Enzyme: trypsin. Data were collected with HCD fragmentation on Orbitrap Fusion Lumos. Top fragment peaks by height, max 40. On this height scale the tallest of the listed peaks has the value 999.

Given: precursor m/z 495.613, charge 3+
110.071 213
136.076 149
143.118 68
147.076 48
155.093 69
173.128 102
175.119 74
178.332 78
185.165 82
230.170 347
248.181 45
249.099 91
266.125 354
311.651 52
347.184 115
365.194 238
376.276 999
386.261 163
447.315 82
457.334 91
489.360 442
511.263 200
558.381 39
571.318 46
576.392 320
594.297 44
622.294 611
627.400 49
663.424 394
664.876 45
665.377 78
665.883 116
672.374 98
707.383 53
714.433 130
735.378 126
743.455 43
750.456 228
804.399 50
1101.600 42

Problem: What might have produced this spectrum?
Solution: HQVEQLSSSLK[+229.1629] (very strong)

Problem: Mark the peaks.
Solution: imm. H 110.071 | tag ion 230.170 | b2-NH3+ 249.099 | b2+ 266.125 | b5++ 311.651 | b3-H2O+ 347.184 | b3+ 365.194 | y1+ 376.276 | y2+ 489.360 | y3-H2O+ 558.381 | y3+ 576.392 | a5+ 594.297 | b5+ 622.294 | y4+ 663.424 | y10-H2O++ 665.377 | y10-H2O++ isotope 665.883 | a6+ 707.383 | b6+ 735.378 | y5+ 750.456 | b7-H2O+ 804.399